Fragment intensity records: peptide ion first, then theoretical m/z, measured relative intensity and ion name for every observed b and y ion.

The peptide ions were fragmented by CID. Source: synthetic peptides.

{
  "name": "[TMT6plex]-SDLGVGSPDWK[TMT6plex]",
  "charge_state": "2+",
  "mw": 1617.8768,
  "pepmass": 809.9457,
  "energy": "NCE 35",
  "data": {"317.202": [30, "b1"], "376.276": [80, "y1"], "431.237": [20, "y5 2+"], "432.229": [330, "b2"], "545.313": [110, "b3"], "562.355": [999, "y2"], "602.335": [180, "b4"], "677.382": [20, "y3"], "701.403": [230, "b5"], "758.425": [100, "b6"], "774.435": [240, "y4"], "845.457": [190, "b7"], "861.467": [60, "y5"], "918.488": [260, "y6"], "942.509": [10, "b8"], "1017.557": [50, "y7"], "1057.536": [749, "b9"], "1074.578": [140, "y8"], "1187.662": [190, "y9"], "1243.616": [40, "b10"], "1302.689": [30, "y10"]}
}

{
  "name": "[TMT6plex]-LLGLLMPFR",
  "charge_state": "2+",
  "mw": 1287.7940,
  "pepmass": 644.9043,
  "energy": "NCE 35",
  "data": {"322.187": [20, "y2"], "332.186": [10, "y5 2+"], "343.254": [559, "b1"], "419.240": [260, "y3"], "456.338": [390, "b2"], "513.360": [220, "b3"], "550.281": [220, "y4"], "626.444": [440, "b4"], "663.365": [200, "y5"], "739.528": [929, "b5"], "776.449": [120, "y6"], "833.470": [759, "y7"], "870.568": [999, "b6"], "946.554": [899, "y8"], "967.621": [10, "b7"], "1114.690": [200, "b8"]}
}

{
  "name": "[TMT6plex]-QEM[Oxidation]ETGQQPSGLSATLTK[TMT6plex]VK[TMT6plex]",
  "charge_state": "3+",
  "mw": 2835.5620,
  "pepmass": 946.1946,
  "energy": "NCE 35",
  "data": {"376.276": [333, "y1"], "475.344": [333, "y2"], "574.394": [111, "y6 2+"], "653.429": [222, "y8 2+"], "738.482": [222, "y10 2+"], "763.349": [111, "b4"], "830.524": [999, "y12 2+"], "832.602": [222, "y3"], "864.397": [222, "b5"], "894.553": [111, "y13 2+"], "921.419": [333, "b6"], "933.650": [333, "y4"], "987.093": [111, "y15 2+"], "1037.617": [333, "y16 2+"], "1046.734": [111, "y5"], "1049.477": [222, "b7"], "1147.781": [222, "y6"], "1177.536": [555, "b8"], "1181.620": [222, "b18 2+"], "1231.154": [555, "b19 2+"], "1240.177": [111, "y19 2+"], "1305.851": [222, "y8"], "1660.041": [222, "y12"]}
}

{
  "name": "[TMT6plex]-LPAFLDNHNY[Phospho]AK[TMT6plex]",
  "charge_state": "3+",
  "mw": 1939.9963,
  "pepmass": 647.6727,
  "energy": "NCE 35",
  "data": {"343.254": [300, "b1"], "345.675": [20, "y3 2+"], "376.276": [370, "y1"], "402.696": [60, "y4 2+"], "440.307": [30, "b2"], "447.313": [280, "y2"], "471.226": [370, "y5 2+"], "511.344": [250, "b3"], "528.247": [859, "y6 2+"], "569.316": [310, "b8 2+"], "585.761": [190, "y7 2+"], "626.338": [380, "b9 2+"], "642.303": [999, "y8 2+"], "658.413": [110, "b4"], "690.343": [200, "y3"], "715.837": [60, "y9 2+"], "747.853": [250, "b10 2+"], "751.356": [110, "y10 2+"], "771.497": [150, "b5"], "783.371": [120, "b11 2+"], "799.882": [629, "y11 2+"], "804.385": [400, "y4"], "886.524": [599, "b6"], "941.444": [20, "y5"], "1000.567": [250, "b7"], "1055.487": [20, "y6"], "1137.625": [80, "b8"], "1170.514": [10, "y7"]}
}

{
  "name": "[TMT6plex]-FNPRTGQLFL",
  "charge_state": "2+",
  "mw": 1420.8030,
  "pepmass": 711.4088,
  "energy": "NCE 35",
  "data": {"279.170": [40, "y2"], "377.239": [120, "b1"], "392.254": [20, "y3"], "423.245": [10, "b5 2+"], "451.756": [20, "b6 2+"], "491.282": [230, "b2"], "515.785": [140, "b7 2+"], "572.327": [380, "b8 2+"], "588.334": [40, "b3"], "645.861": [999, "b9 2+"], "678.382": [80, "y6"], "744.435": [30, "b4"], "834.483": [20, "y7"], "845.483": [10, "b5"], "902.505": [10, "b6"], "931.536": [250, "y8"], "1030.563": [50, "b7"], "1045.579": [200, "y9"], "1143.647": [80, "b8"]}
}

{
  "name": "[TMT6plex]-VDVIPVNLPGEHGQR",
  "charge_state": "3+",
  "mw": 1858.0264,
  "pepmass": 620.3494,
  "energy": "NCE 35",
  "data": {"249.133": [20, "y4 2+"], "329.239": [30, "b1"], "342.165": [20, "y6 2+"], "360.199": [60, "y3"], "390.691": [579, "y7 2+"], "444.266": [30, "b2"], "447.233": [120, "y8 2+"], "497.258": [100, "y4"], "504.254": [90, "y9 2+"], "543.334": [100, "b3"], "553.789": [20, "y10 2+"], "602.315": [280, "y11 2+"], "626.300": [40, "y5"], "656.418": [859, "b4"], "658.857": [40, "y12 2+"], "683.322": [100, "y6"], "708.391": [30, "y13 2+"], "750.425": [50, "b12 2+"], "753.471": [270, "b5"], "765.905": [30, "y14 2+"], "778.935": [20, "b13 2+"], "780.375": [999, "y7"], "842.965": [40, "b14 2+"], "852.539": [270, "b6"], "893.459": [70, "y8"], "966.582": [220, "b7"], "1007.502": [100, "y9"], "1079.666": [170, "b8"], "1203.623": [10, "y11"]}
}

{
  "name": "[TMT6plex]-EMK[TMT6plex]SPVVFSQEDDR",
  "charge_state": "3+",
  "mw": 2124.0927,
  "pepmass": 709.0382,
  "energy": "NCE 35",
  "data": {"267.611": [10, "y4 2+"], "290.146": [310, "y2"], "331.641": [30, "y5 2+"], "359.213": [60, "b1"], "375.157": [30, "y6 2+"], "405.173": [70, "y3"], "424.259": [70, "b3 2+"], "467.775": [180, "b4 2+"], "490.253": [30, "b2"], "534.215": [20, "y4"], "565.836": [500, "b6 2+"], "615.370": [529, "b7 2+"], "639.802": [20, "y11 2+"], "662.274": [70, "y5"], "688.904": [440, "b8 2+"], "732.420": [160, "b9 2+"], "749.306": [120, "y6"], "796.450": [20, "b10 2+"], "818.431": [60, "y12 2+"], "847.511": [50, "b3"], "860.971": [170, "b11 2+"], "896.374": [180, "y7"], "918.484": [999, "b12 2+"], "934.543": [50, "b4"], "975.998": [989, "b13 2+"], "995.443": [160, "y8"], "1094.511": [30, "y9"], "1130.664": [40, "b6"], "1191.564": [110, "y10"], "1229.733": [40, "b7"], "1278.596": [40, "y11"], "1376.801": [20, "b8"]}
}

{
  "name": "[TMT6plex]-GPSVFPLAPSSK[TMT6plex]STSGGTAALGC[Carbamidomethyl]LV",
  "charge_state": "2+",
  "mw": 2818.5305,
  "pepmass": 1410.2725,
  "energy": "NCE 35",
  "data": {"471.276": [80, "b3"], "570.345": [420, "b4"], "632.344": [10, "y6"], "717.413": [789, "b5"], "804.428": [10, "y8"], "814.466": [140, "b6"], "857.501": [30, "b13 2+"], "862.956": [10, "y16 2+"], "908.024": [40, "b14 2+"], "911.483": [30, "y17 2+"], "918.471": [10, "y10"], "927.550": [579, "b7"], "951.540": [50, "b15 2+"], "980.051": [40, "b16 2+"], "998.587": [839, "b8"], "1005.503": [20, "y11"], "1008.562": [70, "b17 2+"], "1052.069": [30, "y20 2+"], "1059.086": [190, "b18 2+"], "1094.604": [230, "b19 2+"], "1095.640": [170, "b9"], "1106.551": [20, "y12"], "1130.123": [829, "b20 2+"], "1182.672": [40, "b10"], "1186.665": [410, "b21 2+"], "1193.583": [30, "y13"], "1215.176": [230, "b22 2+"], "1218.654": [20, "y23 2+"], "1267.180": [60, "y24 2+"], "1269.704": [30, "b11"], "1295.191": [579, "b23 2+"], "1351.733": [370, "b24 2+"], "1550.841": [60, "y14"], "1626.962": [80, "b12"], "1637.873": [80, "y15"], "1713.994": [50, "b13"], "1724.905": [40, "y16"], "1815.042": [30, "b14"], "1821.958": [999, "y17"], "1892.995": [310, "y18"], "1902.074": [40, "b15"], "1959.095": [30, "b16"]}
}

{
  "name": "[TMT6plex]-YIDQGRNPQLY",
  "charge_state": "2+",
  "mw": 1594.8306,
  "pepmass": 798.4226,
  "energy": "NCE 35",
  "data": {"393.234": [140, "b1"], "481.766": [70, "b6 2+"], "506.318": [90, "b2"], "520.277": [50, "y4"], "538.788": [120, "b7 2+"], "587.314": [30, "b8 2+"], "621.345": [999, "b3"], "634.320": [50, "y5"], "651.344": [400, "b9 2+"], "707.886": [350, "b10 2+"], "749.403": [70, "b4"], "790.421": [30, "y6"], "806.425": [30, "b5"], "847.442": [60, "y7"], "962.526": [70, "b6"], "975.501": [809, "y8"], "1076.569": [90, "b7"], "1090.528": [120, "y9"], "1203.612": [110, "y10"], "1301.680": [20, "b9"]}
}

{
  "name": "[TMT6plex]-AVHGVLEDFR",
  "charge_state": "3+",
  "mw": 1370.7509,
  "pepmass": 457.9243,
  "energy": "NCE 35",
  "data": {"269.171": [140, "b3 2+"], "283.632": [10, "y4 2+"], "297.682": [300, "b4 2+"], "301.207": [10, "b1"], "322.187": [739, "y2"], "340.174": [10, "y5 2+"], "347.216": [240, "b5 2+"], "389.708": [20, "y6 2+"], "400.276": [100, "b2"], "403.758": [130, "b6 2+"], "437.214": [30, "y3"], "468.279": [60, "b7 2+"], "486.749": [10, "y8 2+"], "525.793": [999, "b8 2+"], "537.335": [70, "b3"], "566.257": [90, "y4"], "594.356": [30, "b4"], "599.327": [30, "b9 2+"], "679.341": [190, "y5"], "693.424": [30, "b5"], "778.409": [20, "y6"], "835.431": [60, "y7"]}
}